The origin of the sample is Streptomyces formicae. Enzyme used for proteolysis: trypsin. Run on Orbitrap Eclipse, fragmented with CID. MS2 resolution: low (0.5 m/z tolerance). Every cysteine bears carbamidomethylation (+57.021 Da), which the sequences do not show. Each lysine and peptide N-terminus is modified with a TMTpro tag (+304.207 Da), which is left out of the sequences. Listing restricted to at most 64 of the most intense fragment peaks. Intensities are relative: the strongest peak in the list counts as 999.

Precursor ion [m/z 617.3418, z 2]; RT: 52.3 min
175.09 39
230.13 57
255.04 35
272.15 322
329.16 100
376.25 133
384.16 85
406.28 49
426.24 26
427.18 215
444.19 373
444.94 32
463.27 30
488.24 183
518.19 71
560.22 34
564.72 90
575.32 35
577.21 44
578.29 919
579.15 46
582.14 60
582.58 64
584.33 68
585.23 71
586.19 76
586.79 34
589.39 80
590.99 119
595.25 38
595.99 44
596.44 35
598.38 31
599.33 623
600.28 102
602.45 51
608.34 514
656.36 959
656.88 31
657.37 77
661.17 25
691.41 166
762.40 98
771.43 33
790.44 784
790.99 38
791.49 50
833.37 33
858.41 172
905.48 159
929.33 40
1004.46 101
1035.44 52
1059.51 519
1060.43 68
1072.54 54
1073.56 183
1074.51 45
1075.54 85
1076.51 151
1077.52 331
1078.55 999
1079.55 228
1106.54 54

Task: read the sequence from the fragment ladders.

The precursor sits at m/z 617.3418 with charge 2+, so the neutral mass is 1232.669 Da.

y-ion series, C-terminus onward, starting at 19.018 (water plus a proton):
y1 175.09: +156.07 = R
y? 444.19: +269.10 = maybe L/I + R; order not shown
y? 656.36: +212.17 = maybe D + P, or L/I + V; order not shown
y? 771.43: +115.07 = D
y? 858.41: +86.98 = S
Spacing between the final y ion and MH+: 375.27 = A with the terminal +304.21

b ladder from the N-terminus, baseline proton = 1.007:
b1 376.25: +375.24 = A with the terminal +304.21
b2 463.27: +87.02 = S
b3 578.29: +115.02 = D
b4 691.41: +113.12 = L/I
b5 790.44: +99.03 = V
b? 1059.51: +269.07 = maybe L/I + R; order not shown
Step from the final b ion to the whole peptide (MH+ - H2O): 156.16 = R

Partial sequence: ASDLV[gap 269.07]R. L stands for leucine or isoleucine, which have the same mass.

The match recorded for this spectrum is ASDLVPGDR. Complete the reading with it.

PGD weighs 269.101, for the gap of 269.07.
The peptide's calculated mass is 1232.669 Da.

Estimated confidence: 99%
Fragment ions: 175.09 y1 +R; 444.19 y4 +PGD; 656.36 y6 +LV; 771.43 y7 +D; 858.41 y8 +S; 376.25 b1 +A; 463.27 b2 +S; 578.29 b3 +D; 691.41 b4 +L; 790.44 b5 +V; 1059.51 b8 +PGD; 426.24 y4-H2O; 427.18 y4-NH3; 560.22 b3-H2O; 272.15 y5^2 or y2-H2O; 329.16 y3-H2O or y6^2; 608.34 p-H2O^2; 579.15 b3 13C; 1060.43 b8 13C